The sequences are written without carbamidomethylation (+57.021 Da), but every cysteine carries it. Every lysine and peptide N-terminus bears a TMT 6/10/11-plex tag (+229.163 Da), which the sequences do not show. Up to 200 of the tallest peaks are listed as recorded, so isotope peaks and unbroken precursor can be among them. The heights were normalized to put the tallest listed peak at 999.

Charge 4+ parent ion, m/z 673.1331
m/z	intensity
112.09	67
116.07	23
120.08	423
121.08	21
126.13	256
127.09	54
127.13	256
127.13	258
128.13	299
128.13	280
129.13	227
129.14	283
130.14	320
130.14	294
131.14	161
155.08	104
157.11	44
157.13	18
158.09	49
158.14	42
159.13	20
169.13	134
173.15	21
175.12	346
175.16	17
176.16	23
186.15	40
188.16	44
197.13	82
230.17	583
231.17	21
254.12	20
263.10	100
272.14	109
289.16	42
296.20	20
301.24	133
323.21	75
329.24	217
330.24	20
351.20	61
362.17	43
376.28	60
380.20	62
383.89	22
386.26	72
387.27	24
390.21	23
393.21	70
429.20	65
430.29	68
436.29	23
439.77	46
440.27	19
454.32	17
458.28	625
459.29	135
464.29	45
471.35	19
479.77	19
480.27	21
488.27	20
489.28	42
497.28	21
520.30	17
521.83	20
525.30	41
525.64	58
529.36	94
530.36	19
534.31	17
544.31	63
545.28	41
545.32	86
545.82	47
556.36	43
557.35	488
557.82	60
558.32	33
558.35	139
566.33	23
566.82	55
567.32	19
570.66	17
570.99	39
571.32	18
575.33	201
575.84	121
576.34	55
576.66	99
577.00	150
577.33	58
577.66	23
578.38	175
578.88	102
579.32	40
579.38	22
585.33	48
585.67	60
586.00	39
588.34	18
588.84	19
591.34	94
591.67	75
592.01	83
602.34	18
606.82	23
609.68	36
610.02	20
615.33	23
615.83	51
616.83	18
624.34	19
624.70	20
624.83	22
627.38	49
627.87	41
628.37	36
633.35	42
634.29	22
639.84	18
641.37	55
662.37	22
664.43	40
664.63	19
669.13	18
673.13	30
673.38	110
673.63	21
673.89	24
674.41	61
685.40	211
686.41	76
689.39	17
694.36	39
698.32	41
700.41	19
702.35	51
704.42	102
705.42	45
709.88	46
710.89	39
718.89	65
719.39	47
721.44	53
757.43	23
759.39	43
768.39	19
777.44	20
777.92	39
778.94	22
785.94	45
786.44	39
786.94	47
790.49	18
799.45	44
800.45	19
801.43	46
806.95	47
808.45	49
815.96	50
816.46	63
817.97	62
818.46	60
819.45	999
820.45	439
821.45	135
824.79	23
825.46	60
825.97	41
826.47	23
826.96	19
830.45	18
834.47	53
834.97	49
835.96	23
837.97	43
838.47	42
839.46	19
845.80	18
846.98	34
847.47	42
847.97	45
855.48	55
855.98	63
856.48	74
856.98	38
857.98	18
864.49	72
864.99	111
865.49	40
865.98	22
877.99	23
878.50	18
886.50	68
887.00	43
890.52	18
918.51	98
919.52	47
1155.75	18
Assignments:
- R-NH3 immonium, 112.09
- F immonium, 120.08
- F immonium iso1, 121.08
- reporter, 126.13
- PG-CO internal, 127.09
- reporter, 127.13
- reporter, 127.13
- reporter, 128.13
- reporter, 128.13
- reporter, 129.13
- reporter, 129.14
- reporter, 130.14
- reporter, 130.14
- reporter, 131.14
- PG internal, 155.08
- y1-H2O, 157.11
- y1-NH3, 158.09
- VP-CO internal, 169.13
- y1, 175.12
- VP internal, 197.13
- intact tag, 230.17
- intact tag iso1, 231.17
- FD internal, 263.10
- y2-NH3, 272.14
- y2, 289.16
- PVV internal, 296.20
- a1, 301.24
- b1, 329.24
- b1 iso1, 330.24
- VPGP internal, 351.20
- VFD internal, 362.17
- y3, 390.21
- a2, 430.29
- b2, 458.28
- b2 iso1, 459.29
- PGPVL internal, 464.29
- LK internal, 471.35
- y4, 489.28
- y7++, 521.83
- a3, 529.36
- a3 iso1, 530.36
- b3, 557.35
- b3 iso1, 558.35
- y8++, 578.38
- y8++ iso1, 578.88
- y8++ iso2, 579.38
- y5, 588.34
- y14+++, 591.34
- y14+++ iso1, 591.67
- y14+++ iso2, 592.01
- prec++++, 673.13
- y6, 685.40
- y6 iso1, 686.41
- b4, 704.42
- b4 iso1, 705.42
- b5-H2O, 801.43
- b5, 819.45
- b5 iso1, 820.45
- b5 iso2, 821.45
- y13++, 837.97
- y13++ iso1, 838.47
- y14-NH3++, 877.99
- y14++, 886.50
- y14++ iso1, 887.00
- a6, 890.52
- b6, 918.51
- b6 iso1, 919.52
- y8, 1155.75
Putative peptide: VEVFDVPGPVLDLKPVVTNR with a calcium ion in place of two protons (+37.947 Da) (unlocalised) (probable, 90%)
Protein: Titin (Ttn, A2ASS6) | Taxon: Mus musculus | Measured neutral mass: 2688.503 Da

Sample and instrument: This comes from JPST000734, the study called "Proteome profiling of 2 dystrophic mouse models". Sample from Mus musculus. Recorded for this sample: strain: C57BL/6 background; material: tibialis anterior muscle; health: mixed: healthy and Duchenne muscular dystrophy models; time: 80 weeks of age; multiplexed genotypes: wild type, mdx, mdx52 (3 mice each); fraction: IEF fraction 51. Protease: trypsin. Precursors were fragmented using HCD; instrument: Q Exactive.